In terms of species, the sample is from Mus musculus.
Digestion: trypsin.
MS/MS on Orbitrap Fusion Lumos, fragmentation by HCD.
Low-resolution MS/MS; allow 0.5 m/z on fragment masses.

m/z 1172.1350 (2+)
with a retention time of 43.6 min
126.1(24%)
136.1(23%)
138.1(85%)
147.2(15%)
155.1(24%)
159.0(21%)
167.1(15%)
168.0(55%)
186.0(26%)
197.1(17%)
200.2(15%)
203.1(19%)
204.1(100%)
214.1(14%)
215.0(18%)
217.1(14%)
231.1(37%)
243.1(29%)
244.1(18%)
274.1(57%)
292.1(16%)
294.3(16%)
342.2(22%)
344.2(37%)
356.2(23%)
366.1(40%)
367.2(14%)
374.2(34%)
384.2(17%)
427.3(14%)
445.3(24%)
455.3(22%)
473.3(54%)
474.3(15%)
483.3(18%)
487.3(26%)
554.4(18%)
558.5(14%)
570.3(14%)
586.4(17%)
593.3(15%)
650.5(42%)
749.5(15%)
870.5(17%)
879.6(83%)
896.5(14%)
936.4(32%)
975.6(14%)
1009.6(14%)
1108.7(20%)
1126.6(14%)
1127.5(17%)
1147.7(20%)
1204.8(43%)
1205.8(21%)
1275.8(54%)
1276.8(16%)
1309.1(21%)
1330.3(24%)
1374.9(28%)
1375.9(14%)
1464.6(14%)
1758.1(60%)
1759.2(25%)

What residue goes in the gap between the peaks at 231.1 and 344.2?
A gap of 113.1 fits leucine or isoleucine (L/I), residue mass 113.1.

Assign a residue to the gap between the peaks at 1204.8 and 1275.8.
Delta = 71.0; match: alanine (A) (residue mass 71.0).

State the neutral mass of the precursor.
Computed: 2342.255 Da. Method: (m/z − 1.00728) × 2.

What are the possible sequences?
VMLELPGTQVAGGDLLVGEGIFK (confident)

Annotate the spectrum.
147.2 y1
203.1 a2
231.1 b2
294.3 y2
344.2 b3
445.3 a4
455.3 b4-H2O
473.3 b4
474.3 b4 isotope
558.5 a5
586.4 b5
593.3 y5
650.5 y6
749.5 y7
879.6 y18++
936.4 y19++
975.6 y9
1147.7 y11
1204.8 y12
1205.8 y12 isotope
1275.8 y13
1276.8 y13 isotope
1374.9 y14
1375.9 y14 isotope
1758.1 y18
1759.2 y18 isotope

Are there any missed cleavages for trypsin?
Zero missed sites.

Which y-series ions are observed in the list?
y1, y2, y5, y6, y7, y9, y11, y12, y13, y14, y18 and y19.

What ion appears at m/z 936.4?
You are looking at y19++ at m/z 936.4, which corresponds to the last 19 residues (LPGTQVAGGDLLVGEGIFK), charge 2+.

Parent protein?
Periaxin (Prx, O55103), residues 1126 to 1148.